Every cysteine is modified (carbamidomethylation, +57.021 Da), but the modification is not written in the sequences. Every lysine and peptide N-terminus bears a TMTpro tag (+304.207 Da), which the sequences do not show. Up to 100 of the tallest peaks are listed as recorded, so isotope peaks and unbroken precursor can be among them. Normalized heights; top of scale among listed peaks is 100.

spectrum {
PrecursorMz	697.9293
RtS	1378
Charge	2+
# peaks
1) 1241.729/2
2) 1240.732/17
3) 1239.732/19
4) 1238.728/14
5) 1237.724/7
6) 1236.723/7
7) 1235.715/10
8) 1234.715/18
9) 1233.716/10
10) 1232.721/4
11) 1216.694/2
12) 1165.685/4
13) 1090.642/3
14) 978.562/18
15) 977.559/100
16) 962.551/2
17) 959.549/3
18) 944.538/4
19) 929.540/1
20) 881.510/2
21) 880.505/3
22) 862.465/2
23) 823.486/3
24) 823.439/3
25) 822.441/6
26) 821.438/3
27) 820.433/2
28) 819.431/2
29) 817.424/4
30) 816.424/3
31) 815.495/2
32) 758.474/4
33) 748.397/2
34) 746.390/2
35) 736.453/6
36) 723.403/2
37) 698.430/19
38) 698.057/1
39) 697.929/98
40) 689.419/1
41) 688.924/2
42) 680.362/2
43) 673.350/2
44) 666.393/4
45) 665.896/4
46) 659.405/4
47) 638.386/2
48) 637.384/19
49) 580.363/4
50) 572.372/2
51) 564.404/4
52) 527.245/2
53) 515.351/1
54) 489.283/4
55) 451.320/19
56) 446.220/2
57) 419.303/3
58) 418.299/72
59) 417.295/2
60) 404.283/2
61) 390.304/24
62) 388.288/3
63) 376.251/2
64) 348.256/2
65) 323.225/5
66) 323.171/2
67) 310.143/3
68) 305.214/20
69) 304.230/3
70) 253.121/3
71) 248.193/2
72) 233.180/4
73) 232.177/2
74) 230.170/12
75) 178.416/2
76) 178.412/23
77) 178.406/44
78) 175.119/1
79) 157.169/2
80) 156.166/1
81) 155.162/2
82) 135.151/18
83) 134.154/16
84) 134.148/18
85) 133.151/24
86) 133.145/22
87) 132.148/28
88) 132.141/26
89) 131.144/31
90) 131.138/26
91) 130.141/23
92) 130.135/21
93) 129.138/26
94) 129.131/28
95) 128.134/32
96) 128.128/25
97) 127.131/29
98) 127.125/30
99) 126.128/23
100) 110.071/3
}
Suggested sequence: LPGSVGEK
Confidence: high, 99%
PTMs: only the fixed ones
Monoisotopic mass: 1393.8426 Da
Bonds covered: 7 of 7
Source protein: Plakophilin-3 (PKP3, Q9Y446)
Taxon: Homo sapiens
Observed mass: 1393.844 Da
Order taken from the database: none
Identified fragments:
| m/z | ion |
|---|---|
| 451.320 | y1 |
| 580.363 | y2 |
| 637.384 | y3 |
| 736.453 | y4 |
| 823.486 | y5 |
| 880.505 | y6 |
| 977.559 | y7 |
| 489.283 | y7^2 |
| 418.299 | b1 |
| 515.351 | b2 |
| 572.372 | b3 |
| 659.405 | b4 |
| 758.474 | b5 |
| 815.495 | b6 |
| 944.538 | b7 |
| 959.549 | y7-H2O |
| 390.304 | a1 |
| 688.924 | parent-H2O^2 |
| 697.929 | parent^2 |
| 527.245 | int PGSVGE |
| 305.214 | tag ion |
| 126.128 | reporter ion |
| 127.125 | reporter ion |
| 127.131 | reporter ion |
| 128.128 | reporter ion |
| 128.134 | reporter ion |
| 129.131 | reporter ion |
| 129.138 | reporter ion |
| 130.135 | reporter ion |
| 130.141 | reporter ion |
| 131.138 | reporter ion |
| 131.144 | reporter ion |
| 132.141 | reporter ion |
| 132.148 | reporter ion |
| 133.145 | reporter ion |
| 133.151 | reporter ion |
| 134.148 | reporter ion |
| 134.154 | reporter ion |
| 135.151 | reporter ion |
| 419.303 | b1+i |
| 638.386 | y3+i |
| 698.430 | parent^2+i |
| 881.510 | y6+i |
| 978.562 | y7+i |

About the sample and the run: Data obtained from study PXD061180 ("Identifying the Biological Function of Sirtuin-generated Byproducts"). Species: Homo sapiens. Recorded for this sample: strain: HCT116; material: cell lysate; extract: soluble fraction after 48-58 °C heat gradient; multiplexed treatments: water control, O-acetyl-ADP-ribose, ADP-ribose, nicotinamide, NAD, AMP (1 mM each). Protease used: trypsin. MS/MS on Orbitrap Fusion Lumos, fragmentation by HCD.